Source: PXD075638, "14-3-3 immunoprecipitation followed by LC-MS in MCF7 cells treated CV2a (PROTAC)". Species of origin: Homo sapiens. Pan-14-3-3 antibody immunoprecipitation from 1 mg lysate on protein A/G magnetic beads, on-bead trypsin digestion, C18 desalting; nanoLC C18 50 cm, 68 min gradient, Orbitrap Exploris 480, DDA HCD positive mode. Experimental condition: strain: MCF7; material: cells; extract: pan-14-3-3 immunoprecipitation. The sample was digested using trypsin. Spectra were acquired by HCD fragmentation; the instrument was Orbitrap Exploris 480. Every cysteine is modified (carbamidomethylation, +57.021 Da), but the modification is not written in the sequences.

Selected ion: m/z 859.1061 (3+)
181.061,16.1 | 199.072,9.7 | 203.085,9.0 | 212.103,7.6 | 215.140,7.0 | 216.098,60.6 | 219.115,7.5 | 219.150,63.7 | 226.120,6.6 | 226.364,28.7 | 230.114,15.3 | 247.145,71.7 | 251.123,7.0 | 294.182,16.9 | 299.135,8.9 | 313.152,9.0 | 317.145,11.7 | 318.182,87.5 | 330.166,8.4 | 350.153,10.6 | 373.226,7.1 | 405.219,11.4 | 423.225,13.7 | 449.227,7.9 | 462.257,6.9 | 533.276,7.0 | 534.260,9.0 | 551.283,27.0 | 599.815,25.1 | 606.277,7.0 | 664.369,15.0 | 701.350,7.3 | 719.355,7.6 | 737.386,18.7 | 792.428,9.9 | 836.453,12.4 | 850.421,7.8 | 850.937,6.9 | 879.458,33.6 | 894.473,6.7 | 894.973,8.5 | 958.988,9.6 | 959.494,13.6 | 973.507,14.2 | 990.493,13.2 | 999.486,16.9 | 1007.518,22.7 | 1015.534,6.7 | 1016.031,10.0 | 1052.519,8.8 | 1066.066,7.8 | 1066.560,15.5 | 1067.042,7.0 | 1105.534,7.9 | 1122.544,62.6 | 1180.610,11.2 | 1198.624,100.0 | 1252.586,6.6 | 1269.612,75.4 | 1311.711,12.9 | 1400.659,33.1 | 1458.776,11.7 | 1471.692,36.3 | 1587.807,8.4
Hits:
#1 SQTQTLESLEFIPQHVGAFSVEK (prob. 0.99)
Modified residues: none | Chemical formula: C115H179N29O38 | Monoisotopic mass: 2574.2966 Da | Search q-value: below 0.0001 | Protein match: Alsin (ALS2, Q96Q42) | Residues: 1342-1364 | Precursor neutral mass: 2574.296 Da | Residues the ladder does not order: S1-Q2, S8-L9, G17-F19, S20-K23
Matched peaks:
- 462.257: y4
- 737.386: y7
- 836.453: y8
- 973.507: y9
- 551.283: y10 2+
- 1198.624: y11
- 599.815: y11 2+
- 1311.711: y12
- 1458.776: y13
- 1587.807: y14
- 894.473: y16 2+
- 958.988: y17 2+
- 1015.534: y18 2+
- 1066.066: y19 2+
- 1180.610: y21 2+
- 216.098: b2
- 317.145: b3
- 199.072: b2-NH3
- 299.135: b3-H2O
- 330.166: internal LES
- 894.973: y16 2+ isotope
- 959.494: y17 2+ isotope
- 1016.031: y18 2+ isotope
- 1066.560: y19 2+ isotope